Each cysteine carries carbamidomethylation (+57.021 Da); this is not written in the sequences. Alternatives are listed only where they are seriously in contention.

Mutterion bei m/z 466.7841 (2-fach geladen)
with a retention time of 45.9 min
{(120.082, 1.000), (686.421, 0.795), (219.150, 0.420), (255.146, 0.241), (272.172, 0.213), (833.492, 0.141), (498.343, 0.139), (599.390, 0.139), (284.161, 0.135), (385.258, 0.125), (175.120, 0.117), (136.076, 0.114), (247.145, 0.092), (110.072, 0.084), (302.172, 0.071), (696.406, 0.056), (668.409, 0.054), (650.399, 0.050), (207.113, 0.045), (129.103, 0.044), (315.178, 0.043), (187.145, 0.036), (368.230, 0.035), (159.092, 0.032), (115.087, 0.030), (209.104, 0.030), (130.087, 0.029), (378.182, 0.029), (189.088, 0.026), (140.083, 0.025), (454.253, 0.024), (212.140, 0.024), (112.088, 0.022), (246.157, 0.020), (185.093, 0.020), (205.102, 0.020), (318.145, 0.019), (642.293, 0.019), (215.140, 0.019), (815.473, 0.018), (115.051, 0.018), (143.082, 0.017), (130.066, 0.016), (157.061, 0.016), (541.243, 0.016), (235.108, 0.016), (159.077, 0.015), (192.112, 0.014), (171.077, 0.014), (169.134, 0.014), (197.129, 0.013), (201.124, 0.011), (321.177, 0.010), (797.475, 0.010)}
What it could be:
#1 VFSTIIPR: 99%
Molecular formula: C44H73N11O11
Precursor error: +4.9 ppm
Share of listed intensity explained: 82%
Bonds covered: 7 of 7
Identified fragments: 112.09 is imm. R-NH3, 120.08 is imm. F, 171.08 is ST-H2O internal, 175.12 is y_1, 187.15 is TI-CO internal, 189.09 is ST internal, 197.13 is TI-H2O internal, 207.11 is FS-CO internal, 215.14 is TI internal, 219.15 is a_2, 235.11 is FS internal, 247.15 is b_2, 255.15 is y_2-NH3, 272.17 is y_2, 284.16 is STI-H2O internal, 302.17 is STI internal, 368.23 is y_3-NH3, 385.26 is y_3, 498.34 is y_4, 599.39 is y_5, 668.41 is y_6-H2O, 686.42 is y_6, 815.47 is y_7-H2O, 833.49 is y_7

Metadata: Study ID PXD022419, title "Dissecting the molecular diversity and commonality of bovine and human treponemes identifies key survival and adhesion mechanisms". Sample conditions: material: cell pellet. The protein sample was treated with trypsin for digestion. The data come from Q Exactive.